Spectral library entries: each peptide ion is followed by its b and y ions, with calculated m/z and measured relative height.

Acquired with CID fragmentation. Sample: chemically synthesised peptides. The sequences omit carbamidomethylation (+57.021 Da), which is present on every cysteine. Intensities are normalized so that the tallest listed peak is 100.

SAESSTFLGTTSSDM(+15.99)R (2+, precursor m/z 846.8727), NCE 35
288.12 -> I=1 b3; 322.15 -> I=6 y2;
375.15 -> I=1 b4; 435.68 -> I=1 y8 2+;
437.18 -> I=4 y3; 462.18 -> I=2 b5;
492.23 -> I=1 y9 2+; 524.21 -> I=17 y4;
563.23 -> I=3 b6; 565.76 -> I=1 y10 2+;
611.25 -> I=28 y5; 616.28 -> I=1 y11 2+;
659.80 -> I=1 y12 2+; 703.32 -> I=6 y13 2+;
710.30 -> I=9 b7; 712.29 -> I=27 y6;
767.84 -> I=8 y14 2+; 803.36 -> I=1 y15 2+;
813.34 -> I=23 y7; 823.38 -> I=31 b8;
870.36 -> I=100 y8; 880.40 -> I=6 b9;
981.45 -> I=11 b10; 983.45 -> I=50 y9;
1082.50 -> I=7 b11; 1130.51 -> I=25 y10;
1169.53 -> I=5 b12; 1231.56 -> I=12 y11;
1256.56 -> I=3 b13; 1318.59 -> I=7 y12;
1371.59 -> I=5 b14; 1405.63 -> I=5 y13;
1518.63 -> I=2 b15

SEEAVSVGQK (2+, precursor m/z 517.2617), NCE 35
147.11 -> I=1 y1; 217.08 -> I=44 b2;
275.17 -> I=6 y2; 309.18 -> I=1 y6 2+;
332.19 -> I=43 y3; 344.70 -> I=1 y7 2+;
346.12 -> I=25 b3; 409.22 -> I=8 y8 2+;
417.16 -> I=38 b4; 431.26 -> I=18 y4;
473.75 -> I=2 y9 2+; 516.23 -> I=1 b5;
603.26 -> I=10 b6; 617.36 -> I=52 y6;
688.40 -> I=54 y7; 702.33 -> I=8 b7;
759.35 -> I=3 b8; 817.44 -> I=100 y8;
887.41 -> I=9 b9; 946.48 -> I=1 y9

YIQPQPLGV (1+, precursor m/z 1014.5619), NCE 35
288.19 -> I=1 y3; 385.24 -> I=28 y4;
405.21 -> I=11 b3; 502.27 -> I=1 b4;
513.30 -> I=1 y5; 610.36 -> I=100 y6;
630.32 -> I=18 b5; 727.38 -> I=1 b6;
738.41 -> I=11 y7; 840.46 -> I=21 b7;
851.50 -> I=1 y8; 897.48 -> I=14 b8

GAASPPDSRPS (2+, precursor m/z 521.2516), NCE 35
200.10 -> I=2 b3; 203.10 -> I=4 y2;
287.14 -> I=23 b4; 329.66 -> I=1 y6 2+;
359.20 -> I=1 y3; 378.19 -> I=100 y7 2+;
384.19 -> I=4 b5; 420.20 -> I=2 b9 2+;
421.70 -> I=22 y8 2+; 446.24 -> I=2 y4;
457.22 -> I=11 y9 2+; 468.73 -> I=1 b10 2+;
481.24 -> I=1 b6; 492.74 -> I=1 y10 2+;
561.26 -> I=1 y5; 596.27 -> I=1 b7;
658.32 -> I=8 y6; 683.30 -> I=1 b8;
755.37 -> I=70 y7; 839.40 -> I=8 b9;
842.40 -> I=6 y8; 913.44 -> I=1 y9

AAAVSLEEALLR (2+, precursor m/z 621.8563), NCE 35
175.12 -> I=1 y1; 214.12 -> I=12 b3;
288.20 -> I=47 y2; 313.19 -> I=18 b4;
400.22 -> I=8 b5; 401.29 -> I=30 y3;
422.25 -> I=1 y7 2+; 465.77 -> I=1 y8 2+;
472.32 -> I=19 y4; 513.30 -> I=19 b6;
515.30 -> I=9 y9 2+; 550.82 -> I=20 y10 2+;
586.34 -> I=1 y11 2+; 601.37 -> I=23 y5;
642.35 -> I=10 b7; 730.41 -> I=54 y6;
771.39 -> I=13 b8; 842.43 -> I=21 b9;
843.49 -> I=36 y7; 930.53 -> I=100 y8;
955.51 -> I=50 b10; 1029.59 -> I=12 y9;
1068.59 -> I=24 b11; 1100.63 -> I=6 y10

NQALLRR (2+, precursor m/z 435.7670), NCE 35
175.12 -> I=17 y1; 243.11 -> I=13 b2;
279.20 -> I=3 y4 2+; 314.15 -> I=20 b3;
331.22 -> I=3 y2; 378.75 -> I=7 y6 2+;
427.23 -> I=100 b4; 444.30 -> I=3 y3;
540.31 -> I=15 b5; 557.39 -> I=5 y4;
628.43 -> I=9 y5; 696.42 -> I=23 b6;
756.48 -> I=1 y6

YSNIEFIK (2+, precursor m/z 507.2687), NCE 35
147.11 -> I=3 y1; 251.10 -> I=29 b2;
260.20 -> I=4 y2; 365.15 -> I=7 b3;
382.22 -> I=3 y6 2+; 407.27 -> I=13 y3;
425.74 -> I=1 y7 2+; 478.23 -> I=12 b4;
536.31 -> I=39 y4; 607.27 -> I=4 b5;
649.39 -> I=22 y5; 754.34 -> I=4 b6;
763.43 -> I=100 y6; 850.47 -> I=38 y7;
867.42 -> I=11 b7